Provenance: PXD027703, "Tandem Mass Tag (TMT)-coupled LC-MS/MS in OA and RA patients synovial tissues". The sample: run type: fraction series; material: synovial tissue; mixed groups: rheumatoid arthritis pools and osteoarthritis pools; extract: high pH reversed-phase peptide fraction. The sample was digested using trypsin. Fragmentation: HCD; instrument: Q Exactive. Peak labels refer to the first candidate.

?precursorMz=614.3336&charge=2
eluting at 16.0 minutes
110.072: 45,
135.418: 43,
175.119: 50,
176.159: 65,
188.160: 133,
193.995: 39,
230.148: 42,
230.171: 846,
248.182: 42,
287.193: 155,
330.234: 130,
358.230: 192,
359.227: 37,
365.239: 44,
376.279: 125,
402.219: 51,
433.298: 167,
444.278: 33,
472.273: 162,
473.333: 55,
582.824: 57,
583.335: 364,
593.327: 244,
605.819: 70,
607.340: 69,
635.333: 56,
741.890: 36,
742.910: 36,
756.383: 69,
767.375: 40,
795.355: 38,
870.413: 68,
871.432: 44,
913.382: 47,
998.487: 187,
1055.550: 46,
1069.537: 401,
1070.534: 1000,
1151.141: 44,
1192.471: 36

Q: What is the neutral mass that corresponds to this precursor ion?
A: 1226.653 Da, which is the difference m/z − 1.00728 multiplied by 2.

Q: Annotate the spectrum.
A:
* 376.279 = y1 +K[TMT6plex]
* 433.298 = y2 +G
* 593.327 = y3 +C[Carbamidomethyl]
* 756.383 = y4 +Y
* 287.193 = b1 +[TMT6plex]-G
* 358.230 = b2 +A
* 472.273 = b3 +N
* 635.333 = b4 +Y
* 795.355 = b5 +C[Carbamidomethyl]
* 330.234 = a2
* 444.278 = a3
* 607.340 = a4
* 767.375 = a5
* 605.819 = precursor-NH3²⁺
* 230.171 = whole tag

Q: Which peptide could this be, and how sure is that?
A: [TMT6plex]-GANYC[Carbamidomethyl]GK[TMT6plex] 0.99

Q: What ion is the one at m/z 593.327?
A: m/z 593.327 = y3; the last 3 residues (CGK), charge 1+.

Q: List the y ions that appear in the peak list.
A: y1, y2, y3 and y4.

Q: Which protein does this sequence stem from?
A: Dysferlin (DYSF, O75923), residues 820 to 826.